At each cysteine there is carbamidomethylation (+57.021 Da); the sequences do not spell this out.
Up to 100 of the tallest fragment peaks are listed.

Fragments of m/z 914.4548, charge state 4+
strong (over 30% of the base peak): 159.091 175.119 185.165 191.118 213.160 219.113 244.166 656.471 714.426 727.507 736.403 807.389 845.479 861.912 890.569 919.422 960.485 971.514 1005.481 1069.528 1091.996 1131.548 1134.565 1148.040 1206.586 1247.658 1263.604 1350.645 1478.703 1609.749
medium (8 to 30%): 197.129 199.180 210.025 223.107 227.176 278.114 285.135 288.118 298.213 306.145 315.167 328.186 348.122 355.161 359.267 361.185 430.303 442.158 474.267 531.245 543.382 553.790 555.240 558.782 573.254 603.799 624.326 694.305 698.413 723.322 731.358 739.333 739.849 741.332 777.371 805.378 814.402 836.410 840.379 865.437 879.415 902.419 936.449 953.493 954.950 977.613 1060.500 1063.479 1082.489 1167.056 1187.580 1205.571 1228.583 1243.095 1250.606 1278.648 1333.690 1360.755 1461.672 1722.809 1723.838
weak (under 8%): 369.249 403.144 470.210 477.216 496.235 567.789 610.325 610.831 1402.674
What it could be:
1. VLDLKEGESYLLIGDTADLMQSGHGFEYVLGER: confident
Mods: none; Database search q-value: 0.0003; From protein: LOW QUALITY PROTEIN: complement C3 (LOC106586139, A0A1S3PMF1); Protein's organism: Salmo salar; Precursor neutral mass: 3653.790 Da
Interpreted peaks: {"175.119": "y1", "185.165": "a2", "199.180": "internal LL-CO", "213.160": "b2", "227.176": "internal LL", "288.118": "internal DTA", "315.167": "internal KEG", "328.186": "b3", "361.185": "y3", "403.144": "internal EGES", "474.267": "y4", "558.782": "b10-H2O 2+", "567.789": "b10 2+", "603.799": "y10 2+", "624.326": "b11 2+", "698.413": "b6", "736.403": "y6", "739.849": "y13 2+", "805.378": "y14 2+", "861.912": "y15 2+", "865.437": "y7", "919.422": "y16 2+", "953.493": "b9-H2O", "954.950": "y17 2+", "971.514": "b9", "1005.481": "y18 2+", "1069.528": "y9", "1082.489": "y20-H2O 2+", "1134.565": "b10", "1148.040": "y21 2+", "1187.580": "b22-H2O 2+", "1206.586": "y10", "1247.658": "b11", "1263.604": "y11", "1350.645": "y12", "1360.755": "b12", "1461.672": "y13-NH3", "1478.703": "y13", "1609.749": "y14", "1722.809": "y15"}

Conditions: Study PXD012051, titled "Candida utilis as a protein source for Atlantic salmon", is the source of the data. The sample material stems from Salmo salar. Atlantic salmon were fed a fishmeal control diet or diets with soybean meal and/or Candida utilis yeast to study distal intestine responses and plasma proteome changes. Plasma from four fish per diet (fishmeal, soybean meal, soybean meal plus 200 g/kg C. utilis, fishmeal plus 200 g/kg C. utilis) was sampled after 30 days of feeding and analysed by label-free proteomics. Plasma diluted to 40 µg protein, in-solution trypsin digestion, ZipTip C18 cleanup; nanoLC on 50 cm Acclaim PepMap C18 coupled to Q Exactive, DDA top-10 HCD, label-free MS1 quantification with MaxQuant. Conditions of this sample: material: blood plasma. Cleavage enzyme: trypsin. Mass spectrometer: Q Exactive.